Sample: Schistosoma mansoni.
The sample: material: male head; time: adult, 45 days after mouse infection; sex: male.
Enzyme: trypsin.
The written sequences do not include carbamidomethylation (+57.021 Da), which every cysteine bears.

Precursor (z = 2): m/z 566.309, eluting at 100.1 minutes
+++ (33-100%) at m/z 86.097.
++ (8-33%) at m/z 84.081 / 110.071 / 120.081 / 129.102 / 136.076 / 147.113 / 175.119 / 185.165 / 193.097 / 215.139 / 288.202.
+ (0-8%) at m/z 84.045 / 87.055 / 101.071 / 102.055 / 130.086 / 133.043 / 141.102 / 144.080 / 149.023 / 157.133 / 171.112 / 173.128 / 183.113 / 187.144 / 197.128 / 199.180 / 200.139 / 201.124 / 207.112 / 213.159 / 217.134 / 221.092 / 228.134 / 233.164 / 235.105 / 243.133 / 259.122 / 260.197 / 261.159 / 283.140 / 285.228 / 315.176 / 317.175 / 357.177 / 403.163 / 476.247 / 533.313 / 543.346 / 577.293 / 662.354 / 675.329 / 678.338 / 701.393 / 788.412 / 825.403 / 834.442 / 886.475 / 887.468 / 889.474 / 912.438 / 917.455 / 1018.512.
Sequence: IENLECLIK (confidence 0.99)
PTMs: only the fixed ones | Formula: C49H86N12O16S | Calculated mass: 1130.6005 Da | Backbone bonds with an ion: 7 of 8 | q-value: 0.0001
Ion assignments: 147.11 y1 | 260.20 y2 | 533.31 y4 | 662.35 y5 | 889.47 y7 | 1018.51 y8 | 243.13 b2 | 357.18 b3 | 129.10 y1-H2O | 130.09 y1-NH3 | 215.14 a2 | 403.16 internal-LEC | 84.05 imm(E-H2O) | 84.08 imm(K-NH3) | 86.10 imm(L/I) | 87.06 imm(N) | 102.06 imm(E) | 133.04 imm(C(cam))